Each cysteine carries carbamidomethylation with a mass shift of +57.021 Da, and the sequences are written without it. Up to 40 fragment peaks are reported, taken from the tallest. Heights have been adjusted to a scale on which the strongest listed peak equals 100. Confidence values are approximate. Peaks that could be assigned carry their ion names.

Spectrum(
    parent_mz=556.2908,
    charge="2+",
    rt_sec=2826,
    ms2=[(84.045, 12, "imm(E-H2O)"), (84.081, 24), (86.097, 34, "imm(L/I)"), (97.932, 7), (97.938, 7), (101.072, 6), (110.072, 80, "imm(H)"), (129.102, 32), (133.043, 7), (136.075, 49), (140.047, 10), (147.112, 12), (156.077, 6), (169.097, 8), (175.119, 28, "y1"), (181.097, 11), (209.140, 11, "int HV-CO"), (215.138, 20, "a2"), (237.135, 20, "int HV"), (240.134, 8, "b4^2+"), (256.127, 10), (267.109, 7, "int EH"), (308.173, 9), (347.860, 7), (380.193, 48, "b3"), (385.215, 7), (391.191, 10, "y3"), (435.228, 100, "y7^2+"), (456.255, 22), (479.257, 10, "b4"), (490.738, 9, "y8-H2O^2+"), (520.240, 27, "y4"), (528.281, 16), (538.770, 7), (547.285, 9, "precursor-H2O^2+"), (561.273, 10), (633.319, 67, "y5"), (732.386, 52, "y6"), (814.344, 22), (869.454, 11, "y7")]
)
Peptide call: LEHVIESER
Estimated confidence: 0.99
Formula: C47H78N14O17
Calculated mass: 1110.5669 Da
Precursor mass error: +0.1 ppm
Cleavages seen: 6 of 8
From protein: Activator 1 subunit 5 (NEMVEDRAFT_v1g166542, A7S523)
Protein's organism: Nematostella vectensis
Observed mass: 1110.567 Da
Residues whose order the peaks leave open: L1-E2, S7-E8

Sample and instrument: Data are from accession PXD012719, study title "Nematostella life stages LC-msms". This one is from Nematostella vectensis. Peptides were generated by digestion with trypsin. Mass spectrometer: Q Exactive. Fragmentation method: HCD.